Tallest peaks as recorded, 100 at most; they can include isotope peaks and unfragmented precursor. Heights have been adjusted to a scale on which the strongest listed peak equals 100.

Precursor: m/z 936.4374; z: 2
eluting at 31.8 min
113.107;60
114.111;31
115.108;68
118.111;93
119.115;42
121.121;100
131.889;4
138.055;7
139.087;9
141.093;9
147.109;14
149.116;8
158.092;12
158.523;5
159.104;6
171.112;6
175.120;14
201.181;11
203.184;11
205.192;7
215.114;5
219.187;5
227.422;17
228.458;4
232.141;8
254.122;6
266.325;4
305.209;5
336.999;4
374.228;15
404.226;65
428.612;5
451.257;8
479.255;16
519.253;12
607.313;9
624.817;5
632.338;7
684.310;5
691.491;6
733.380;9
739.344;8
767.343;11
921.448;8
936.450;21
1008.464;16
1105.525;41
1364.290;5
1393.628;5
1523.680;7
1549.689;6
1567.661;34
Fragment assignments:
tag reporter	113.107
tag reporter	114.111
tag reporter	115.108
tag reporter	118.111
tag reporter	119.115
tag reporter	121.121
y1-NH3	158.092
y1	175.120
y2-NH3	215.114
y2	232.141
y4	404.226
a1	451.257
b1	479.255
y5	519.253
b2	607.313
y6	632.338
y7	733.380
a3	739.344
b3	767.343
y9	921.448
b6	1008.464
y11	1105.525
y13	1393.628
Possible identities:
#1 (itraq8)-C(pam)QC(cam)PSGMTLDATGR - fairly high
Mods: an iTRAQ 8-plex tag on the N-terminus, propionamide on C1 and carbamidomethylation on C3
Molecular formula: C67[13C]7H126N23[15N]O26S3
Share of listed intensity explained: 72%
Bonds covered: 11 of 13
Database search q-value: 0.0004
Observed mass: 1870.860 Da

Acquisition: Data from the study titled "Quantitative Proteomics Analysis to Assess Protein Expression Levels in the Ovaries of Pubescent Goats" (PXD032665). The origin of the sample is Capra hircus. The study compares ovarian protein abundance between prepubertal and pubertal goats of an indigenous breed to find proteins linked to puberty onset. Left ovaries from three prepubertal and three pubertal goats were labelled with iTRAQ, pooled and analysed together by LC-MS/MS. Conditions of this sample: strain: Anhui white goat; material: ovary; itraq mix: prepubertal and pubertal ovaries. Protein digestion was performed with trypsin. Analysis was carried out on Q Exactive HF.